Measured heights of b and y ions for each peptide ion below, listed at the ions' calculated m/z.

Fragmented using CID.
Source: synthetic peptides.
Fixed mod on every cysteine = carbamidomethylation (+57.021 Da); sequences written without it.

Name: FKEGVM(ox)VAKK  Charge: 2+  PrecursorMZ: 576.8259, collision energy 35
275.208 ... 4 y2
276.171 ... 30 b2
281.155 ... 2 b5 2+
346.245 ... 7 y3
354.673 ... 9 b6 2+
405.213 ... 15 b3
445.313 ... 4 y4
462.235 ... 7 b4
503.773 ... 33 b9 2+
561.303 ... 11 b5
592.349 ... 7 y5
691.417 ... 4 y6
708.339 ... 2 b6
748.439 ... 35 y7
807.407 ... 7 b7
877.481 ... 100 y8
878.444 ... 48 b8
1006.539 ... 33 b9

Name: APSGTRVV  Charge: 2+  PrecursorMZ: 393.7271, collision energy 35
118.086 ... 2 y1
169.097 ... 18 b2
217.155 ... 2 y2
256.129 ... 4 b3
266.166 ... 2 y5 2+
285.653 ... 1 b6 2+
309.682 ... 7 y6 2+
313.151 ... 1 b4
335.188 ... 23 b7 2+
358.208 ... 100 y7 2+
373.256 ... 3 y3
474.303 ... 4 y4
531.325 ... 12 y5
570.299 ... 2 b6
618.357 ... 49 y6
669.368 ... 6 b7
715.410 ... 2 y7

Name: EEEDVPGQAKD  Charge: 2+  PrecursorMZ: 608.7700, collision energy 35
259.092 ... 5 b2
259.632 ... 3 y5 2+
262.140 ... 8 y2
308.158 ... 3 y6 2+
333.177 ... 10 y3
357.693 ... 2 y7 2+
388.135 ... 3 b3
415.206 ... 1 y8 2+
461.235 ... 6 y4
479.727 ... 3 y9 2+
503.162 ... 10 b4
518.257 ... 14 y5
542.251 ... 6 b10 2+
544.249 ... 19 y10 2+
602.230 ... 11 b5
615.310 ... 100 y6
714.378 ... 6 y7
756.305 ... 6 b7
829.405 ... 13 y8
884.363 ... 4 b8
955.400 ... 9 b9
958.448 ... 16 y9
1087.490 ... 2 y10

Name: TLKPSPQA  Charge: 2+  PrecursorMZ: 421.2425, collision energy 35
215.139 ... 21 b2
218.114 ... 1 y2
312.689 ... 2 b6 2+
315.166 ... 7 y3
343.234 ... 8 b3
376.719 ... 100 b7 2+
402.198 ... 2 y4
499.251 ... 21 y5
527.319 ... 7 b5
624.372 ... 3 b6
627.346 ... 37 y6
752.430 ... 2 b7